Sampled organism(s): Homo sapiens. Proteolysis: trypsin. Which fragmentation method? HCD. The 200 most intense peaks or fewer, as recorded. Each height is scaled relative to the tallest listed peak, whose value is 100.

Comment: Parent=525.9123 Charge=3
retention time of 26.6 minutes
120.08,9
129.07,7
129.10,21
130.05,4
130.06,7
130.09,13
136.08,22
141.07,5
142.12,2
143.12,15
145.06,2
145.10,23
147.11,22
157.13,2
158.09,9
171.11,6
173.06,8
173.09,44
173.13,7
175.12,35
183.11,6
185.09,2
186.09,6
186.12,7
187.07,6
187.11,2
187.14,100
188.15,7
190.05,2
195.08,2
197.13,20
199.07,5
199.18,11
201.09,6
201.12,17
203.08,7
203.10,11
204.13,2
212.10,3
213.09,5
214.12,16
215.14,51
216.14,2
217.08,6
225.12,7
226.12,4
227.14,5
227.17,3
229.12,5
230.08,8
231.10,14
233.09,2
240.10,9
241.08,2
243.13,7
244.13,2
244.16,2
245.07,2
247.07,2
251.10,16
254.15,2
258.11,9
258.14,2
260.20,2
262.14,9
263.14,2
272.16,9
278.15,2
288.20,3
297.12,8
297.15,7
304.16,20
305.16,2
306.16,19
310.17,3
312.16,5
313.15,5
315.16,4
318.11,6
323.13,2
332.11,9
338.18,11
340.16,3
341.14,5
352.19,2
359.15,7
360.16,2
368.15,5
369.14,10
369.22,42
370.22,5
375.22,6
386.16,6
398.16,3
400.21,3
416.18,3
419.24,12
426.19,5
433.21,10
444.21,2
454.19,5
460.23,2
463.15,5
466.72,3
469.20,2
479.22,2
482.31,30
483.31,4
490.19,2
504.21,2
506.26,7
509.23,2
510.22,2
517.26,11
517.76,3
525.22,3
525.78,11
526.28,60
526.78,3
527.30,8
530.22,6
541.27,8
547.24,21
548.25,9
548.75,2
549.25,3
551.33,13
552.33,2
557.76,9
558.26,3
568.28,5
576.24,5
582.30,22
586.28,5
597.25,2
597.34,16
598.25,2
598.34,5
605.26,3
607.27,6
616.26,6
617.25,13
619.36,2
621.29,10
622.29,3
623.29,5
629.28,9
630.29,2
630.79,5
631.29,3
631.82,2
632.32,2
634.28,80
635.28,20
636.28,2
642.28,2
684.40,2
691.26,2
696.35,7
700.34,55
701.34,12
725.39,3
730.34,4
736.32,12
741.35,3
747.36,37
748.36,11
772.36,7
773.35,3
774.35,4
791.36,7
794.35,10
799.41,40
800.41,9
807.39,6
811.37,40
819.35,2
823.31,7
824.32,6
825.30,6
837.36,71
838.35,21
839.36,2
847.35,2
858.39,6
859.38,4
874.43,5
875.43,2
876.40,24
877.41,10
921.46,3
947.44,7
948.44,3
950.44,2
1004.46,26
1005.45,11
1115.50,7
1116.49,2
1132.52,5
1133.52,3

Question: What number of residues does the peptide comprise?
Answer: Number of residues: 14.

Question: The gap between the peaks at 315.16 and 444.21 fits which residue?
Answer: It works out to 129.05, which fits glutamate (E) (residue mass 129.04).

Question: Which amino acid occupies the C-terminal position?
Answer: R (arginine).

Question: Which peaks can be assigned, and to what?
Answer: 175.12 y1 +R | 304.16 y2 +E | 433.21 y3 +E | 547.24 y4 +N | 634.28 y5 +S | 747.36 y6 +L | 876.40 y7 +E | 947.44 y8 +A | 1004.46 y9 +G | 1132.52 y10 +Q | 214.12 b2 +[Carbamyl]-AV | 315.16 b3 +T | 444.21 b4 +E | 629.28 b6 +QG | 158.09 y1-NH3 | 416.18 y3-NH3 | 530.22 y4-NH3 | 617.25 y5-NH3 | 730.34 y6-NH3 | 858.39 y7-H2O | 859.38 y7-NH3 | 1115.50 y10-NH3 | 557.76 y10-H2O++ | 297.15 b3-H2O | 426.19 b4-H2O | 186.12 a2 | 240.10 int GAE-H2O | 258.11 int GAE | 341.14 int TEQ-H2O | 359.15 int TEQ | 386.16 int EQGA | 305.16 y2 isotope | 360.16 int TEQ isotope | 548.25 y4 isotope | 549.25 y4 2nd isotope | 558.26 y10-H2O++ isotope | 635.28 y5 isotope | 636.28 y5 2nd isotope | 748.36 y6 isotope | 877.41 y7 isotope | 948.44 y8 isotope | 1005.45 y9 isotope | 1116.49 y10-NH3 isotope | 1133.52 y10 isotope

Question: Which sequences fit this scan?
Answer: [Carbamyl]-AVTEQGAELSNEER
Posterior probability: 99%

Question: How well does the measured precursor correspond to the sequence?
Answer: Error -1.4 ppm vs. calculated m/z 525.9130.

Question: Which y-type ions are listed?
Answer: y1, y2, y3, y4, y5, y6, y7, y8, y9 and y10.

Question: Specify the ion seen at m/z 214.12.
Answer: The ion b2 accounts for m/z 214.12: the first 2 residues (AV), charge 1+.